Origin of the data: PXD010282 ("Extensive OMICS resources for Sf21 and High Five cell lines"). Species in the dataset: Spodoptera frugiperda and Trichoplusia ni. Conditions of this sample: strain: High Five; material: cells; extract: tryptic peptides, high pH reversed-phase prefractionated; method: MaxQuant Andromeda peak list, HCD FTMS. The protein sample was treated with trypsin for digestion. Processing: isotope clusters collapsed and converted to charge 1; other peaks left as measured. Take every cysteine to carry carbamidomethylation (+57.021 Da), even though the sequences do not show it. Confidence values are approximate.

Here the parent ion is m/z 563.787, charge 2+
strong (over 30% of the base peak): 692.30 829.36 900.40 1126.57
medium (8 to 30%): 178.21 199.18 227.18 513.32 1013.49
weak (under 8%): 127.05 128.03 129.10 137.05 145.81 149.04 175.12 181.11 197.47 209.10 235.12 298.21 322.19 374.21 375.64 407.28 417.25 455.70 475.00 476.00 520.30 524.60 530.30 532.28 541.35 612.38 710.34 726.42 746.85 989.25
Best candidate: LLAHCDLER 99%
Chemical formula: C47H79N15O15S
Calculated mass: 1125.5601 Da
Explained intensity: 84%
Bonds covered: 7 of 8
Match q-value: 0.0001
From protein: Talin-1 isoform X1 (LOC113499982, A0A7E5W6Y1)
Residues: 804-812
Organism: Trichoplusia ni
Neutral mass: 1125.559 Da
Fragment assignments:
| m/z | ion |
|---|---|
| 175.12 | y_1 |
| 181.11 | int(AH-CO) |
| 199.18 | a_2 |
| 209.10 | int(AH) |
| 227.18 | b_2 |
| 298.21 | b_3 |
| 417.25 | y_3 |
| 532.28 | y_4 |
| 692.30 | y_5 |
| 829.36 | y_6 |
| 900.40 | y_7 |
| 1013.49 | y_8 |
| 1126.57 | precursor |